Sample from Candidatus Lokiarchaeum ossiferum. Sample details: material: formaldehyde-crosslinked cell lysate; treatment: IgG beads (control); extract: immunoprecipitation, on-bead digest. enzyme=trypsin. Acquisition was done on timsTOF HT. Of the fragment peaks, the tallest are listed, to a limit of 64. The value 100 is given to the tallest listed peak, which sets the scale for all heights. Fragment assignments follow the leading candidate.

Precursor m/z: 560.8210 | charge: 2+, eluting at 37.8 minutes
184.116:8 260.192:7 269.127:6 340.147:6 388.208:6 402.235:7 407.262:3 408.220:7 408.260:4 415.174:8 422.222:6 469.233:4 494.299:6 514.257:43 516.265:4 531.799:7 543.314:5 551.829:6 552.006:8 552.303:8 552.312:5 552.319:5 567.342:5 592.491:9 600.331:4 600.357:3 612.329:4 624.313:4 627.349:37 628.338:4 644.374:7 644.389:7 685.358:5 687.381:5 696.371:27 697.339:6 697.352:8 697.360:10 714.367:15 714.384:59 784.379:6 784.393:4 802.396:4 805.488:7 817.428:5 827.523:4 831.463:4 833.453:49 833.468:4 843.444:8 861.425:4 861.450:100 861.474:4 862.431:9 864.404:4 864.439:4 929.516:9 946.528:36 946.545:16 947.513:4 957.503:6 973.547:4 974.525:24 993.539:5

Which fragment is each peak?
861.450 = b7; 714.384 = b6; 833.453 = a7; 514.257 = b4; 627.349 = b5; 946.528 = y8-H2O; 696.371 = b6-H2O; 974.525 = b8; 697.352 = b6-NH3; 843.444 = b7-H2O; 260.192 = y2; 494.299 = y4; 269.127 = b2-NH3; 422.222 = b7-H2O++; 957.503 = b8-NH3; 552.312 = p-NH3++; 947.513 = y8-NH3; 407.262 = y3

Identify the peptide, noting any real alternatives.
REEVISFIK
Conf.: 99%

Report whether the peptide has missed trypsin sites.
The count is 1, after R1.

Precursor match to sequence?
Computed m/z 560.8217, giving -1.2 ppm error.

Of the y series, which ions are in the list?
y2, y3 and y4.

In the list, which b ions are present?
b4, b5, b6, b7 and b8.